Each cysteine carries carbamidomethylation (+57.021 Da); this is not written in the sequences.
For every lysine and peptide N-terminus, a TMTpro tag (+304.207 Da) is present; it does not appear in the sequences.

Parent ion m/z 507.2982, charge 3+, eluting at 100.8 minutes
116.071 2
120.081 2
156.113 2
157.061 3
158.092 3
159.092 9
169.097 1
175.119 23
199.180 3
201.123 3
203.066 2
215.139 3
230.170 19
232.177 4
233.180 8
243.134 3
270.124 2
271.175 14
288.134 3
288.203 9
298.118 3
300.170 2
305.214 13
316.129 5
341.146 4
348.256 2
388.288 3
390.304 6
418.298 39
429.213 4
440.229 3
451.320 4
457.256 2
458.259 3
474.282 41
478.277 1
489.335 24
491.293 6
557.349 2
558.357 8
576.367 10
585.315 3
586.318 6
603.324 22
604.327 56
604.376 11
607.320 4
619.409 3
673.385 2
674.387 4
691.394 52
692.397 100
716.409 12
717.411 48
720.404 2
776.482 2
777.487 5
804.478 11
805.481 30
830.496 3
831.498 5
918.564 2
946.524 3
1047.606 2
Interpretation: LASDLLEWIR - 0.99
Elemental formula: C64[13C]7H115N15[15N]2O19 | Theoretical neutral mass: 1518.8731 Da | Precursor mass error: -0.2 ppm | Explained intensity: 48% | Observed mass: 1518.873 Da
Fragment matches: y(1) (175.12); y(2) (288.20); y(3) (474.28); y(4) (603.32); y(5) (716.41); b(1) (418.30); b(2) (489.34); b(3) (576.37); b(4) (691.39); b(5) (804.48); y(1)-NH3 (158.09); y(2)-NH3 (271.18); y(3)-NH3 (457.26); y(4)-H2O (585.32); b(3)-H2O (558.36); b(4)-H2O (673.39); a(1) (390.30); a(5) (776.48); internal-SD (203.07); internal-LE-CO (215.14); internal-LE (243.13); internal-EW-CO (288.13); internal-EW-H2O (298.12); internal-WI (300.17); internal-EW (316.13); internal-LEW (429.21); W immonium (159.09); tag ion (305.21)

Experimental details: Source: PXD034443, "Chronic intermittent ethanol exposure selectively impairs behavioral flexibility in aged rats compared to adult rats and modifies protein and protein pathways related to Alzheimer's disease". The sample was taken from Rattus norvegicus. Sample conditions: material: hippocampus; time: young adult (8 weeks old at start); tmt mix: ethanol gavage and water gavage rats; fraction: 13. Digestion of the proteins employed trypsin. The mass spectrometer used for acquisition was Q Exactive HF.